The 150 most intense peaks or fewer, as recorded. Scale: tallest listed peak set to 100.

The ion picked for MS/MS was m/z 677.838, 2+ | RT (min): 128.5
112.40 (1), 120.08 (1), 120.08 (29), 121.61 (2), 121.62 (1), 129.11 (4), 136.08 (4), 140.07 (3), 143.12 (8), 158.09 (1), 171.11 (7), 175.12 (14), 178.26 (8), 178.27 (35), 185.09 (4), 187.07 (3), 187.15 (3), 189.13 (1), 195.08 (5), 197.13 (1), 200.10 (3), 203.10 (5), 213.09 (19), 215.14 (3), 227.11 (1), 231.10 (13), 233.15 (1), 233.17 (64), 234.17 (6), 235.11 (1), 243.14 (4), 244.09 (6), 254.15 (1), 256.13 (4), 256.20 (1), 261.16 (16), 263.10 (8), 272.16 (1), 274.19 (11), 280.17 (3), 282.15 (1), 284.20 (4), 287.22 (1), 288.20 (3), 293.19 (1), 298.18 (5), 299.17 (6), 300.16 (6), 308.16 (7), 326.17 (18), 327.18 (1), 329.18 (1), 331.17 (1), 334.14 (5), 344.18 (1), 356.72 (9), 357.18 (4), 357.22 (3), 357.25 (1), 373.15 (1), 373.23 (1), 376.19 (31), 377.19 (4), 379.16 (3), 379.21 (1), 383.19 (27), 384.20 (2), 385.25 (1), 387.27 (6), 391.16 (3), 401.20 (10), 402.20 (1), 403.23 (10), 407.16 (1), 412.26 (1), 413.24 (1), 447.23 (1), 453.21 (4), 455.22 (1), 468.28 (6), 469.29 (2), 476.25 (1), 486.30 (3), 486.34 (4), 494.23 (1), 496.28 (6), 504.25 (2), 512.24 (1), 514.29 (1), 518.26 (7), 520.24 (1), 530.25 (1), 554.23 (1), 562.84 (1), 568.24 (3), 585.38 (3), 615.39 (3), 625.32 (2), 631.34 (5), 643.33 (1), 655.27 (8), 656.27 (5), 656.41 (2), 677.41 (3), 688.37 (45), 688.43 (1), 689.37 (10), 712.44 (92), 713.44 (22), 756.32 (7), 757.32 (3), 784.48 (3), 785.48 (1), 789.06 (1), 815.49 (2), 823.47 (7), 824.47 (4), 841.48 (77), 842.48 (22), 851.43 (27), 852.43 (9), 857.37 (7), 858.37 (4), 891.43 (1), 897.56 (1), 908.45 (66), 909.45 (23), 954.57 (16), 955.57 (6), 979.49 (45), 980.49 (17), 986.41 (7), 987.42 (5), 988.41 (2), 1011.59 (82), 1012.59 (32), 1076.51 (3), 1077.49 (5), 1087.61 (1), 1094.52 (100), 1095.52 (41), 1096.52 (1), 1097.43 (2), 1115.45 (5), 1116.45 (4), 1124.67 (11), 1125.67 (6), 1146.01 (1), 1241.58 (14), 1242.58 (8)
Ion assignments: 1094.52 [y10]; 908.45 [y8]; 233.17 [a2]; 979.49 [y9]; 688.37 [y6]; 1095.52 [y10 isotope]; 376.19 [b3]; 120.08 [imm. F]; 851.43 [y7]; 909.45 [y8 isotope]; 980.49 [y9 isotope]; 261.16 [b2]; 175.12 [y1]; 1241.58 [y11]; 274.19 [y2]; 403.23 [y3]; 689.37 [y6 isotope]; 852.43 [y7 isotope]; 263.10 [FD internal]; 143.12 [GL-CO internal]; 1242.58 [y11 isotope]; 518.26 [y4]; 171.11 [GL internal]; 244.09 [DAG internal]; 234.17 [a2 isotope]; 631.34 [y5]; 1077.49 [y10-NH3]; 334.14 [FDA internal]; 377.19 [b3 isotope]; 136.08 [imm. Y]; 391.16 [FDAG internal]; 187.07 [DA internal]; 1076.51 [y10-H2O]; 504.25 [b5]; 407.16 [DAGY internal]; 891.43 [y8-NH3]; 476.25 [a5]; 447.23 [b4]; 235.11 [FD-CO internal]; 1096.52 [y10 2nd isotope]; 158.09 [y1-NH3]
Suggested sequence: LFDAGYGLDEVR
Confidence: near certain, 99%
Chemical formula: C61H91N15O20; Theoretical neutral mass: 1353.6565 Da; Intensity explained: 47%; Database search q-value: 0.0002; Protein match: Hypothetical conserved protein (RHE_PB00156, Q2K280); Residues: 259-270; Taxon: Rhizobium etli; Observed mass: 1353.661 Da; Residues the ladder does not order: none
Likely interfering peptide: ETIGIEPEVVIR/2 at m/z 677.88, with 231.10 [b2]; 288.20 [y2]; 344.18 [b3]; 387.27 [y3]; 401.20 [b4]; 486.34 [y4]; 615.39 [y5]; 643.33 [b6]; 712.44 [y6]; 841.48 [y7]; 954.57 [y8]; 1011.59 [y9]; 1124.67 [y10]

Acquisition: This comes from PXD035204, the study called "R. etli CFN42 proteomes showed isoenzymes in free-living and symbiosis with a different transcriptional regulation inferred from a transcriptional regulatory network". The sample is from Rhizobium etli CFN 42. Cells lysed in urea/CHAPS, reduced, alkylated with IAA, ethanol-precipitated, lysines chemically acetylated, trypsin-digested, SDC removed; nano-LC-MS/MS on Orbitrap, MaxQuant label-free identification. Recorded for this sample: strain: CFN42; material: bacteroids from root nodules; setting: symbiosis with Phaseolus vulgaris; time: 18 days post-inoculation. Proteins were proteolysed with trypsin. Instrument: LTQ (fragmentation by HCD).